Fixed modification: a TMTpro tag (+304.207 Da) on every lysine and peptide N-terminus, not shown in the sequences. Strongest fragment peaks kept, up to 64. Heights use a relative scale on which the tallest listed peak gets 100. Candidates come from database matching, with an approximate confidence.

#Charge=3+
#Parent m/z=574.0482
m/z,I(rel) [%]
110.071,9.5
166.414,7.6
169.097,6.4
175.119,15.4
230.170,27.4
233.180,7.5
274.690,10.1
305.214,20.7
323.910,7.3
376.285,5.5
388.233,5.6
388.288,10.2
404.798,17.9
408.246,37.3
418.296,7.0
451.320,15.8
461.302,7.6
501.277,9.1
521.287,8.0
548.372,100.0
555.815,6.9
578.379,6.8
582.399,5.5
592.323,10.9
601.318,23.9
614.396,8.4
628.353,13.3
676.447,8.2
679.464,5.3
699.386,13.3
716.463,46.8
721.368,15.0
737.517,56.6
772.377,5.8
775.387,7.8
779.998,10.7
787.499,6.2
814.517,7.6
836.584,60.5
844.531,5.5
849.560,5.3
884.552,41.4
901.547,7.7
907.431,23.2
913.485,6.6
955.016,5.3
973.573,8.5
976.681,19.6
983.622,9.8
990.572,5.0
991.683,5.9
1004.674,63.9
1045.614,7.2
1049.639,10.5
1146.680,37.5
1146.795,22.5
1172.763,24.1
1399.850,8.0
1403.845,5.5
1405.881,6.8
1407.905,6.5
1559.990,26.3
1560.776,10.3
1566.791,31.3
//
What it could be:
#1 KVPAPAPK	almost certain, 99%
Chemical formula: C62[13C]21H141N13[15N]6O18; Theoretical neutral mass: 1719.1229 Da; Mass error: -0.1 ppm; Cleavages seen: 6 of 7; Taxon: Mus musculus; Precursor neutral mass: 1719.123 Da; Order taken from the database: P5-A6
Matched peaks: 451.320 = y1, 548.372 = y2, 274.690 = y2 2+, 716.463 = y4, 787.499 = y5, 884.552 = y6, 983.622 = y7, 737.517 = b1, 836.584 = b2, 1004.674 = b4, 1172.763 = b6, 976.681 = a4, 169.097 = internal-PA, 305.214 = whole tag

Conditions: The sample was obtained from Mus musculus. Experimental condition: strain: C57BL/6J; genotype: wild type; mixed in run: ages 6, 15, 24 and 30 months. The proteins underwent trypsin digestion. Run on Orbitrap Fusion Lumos.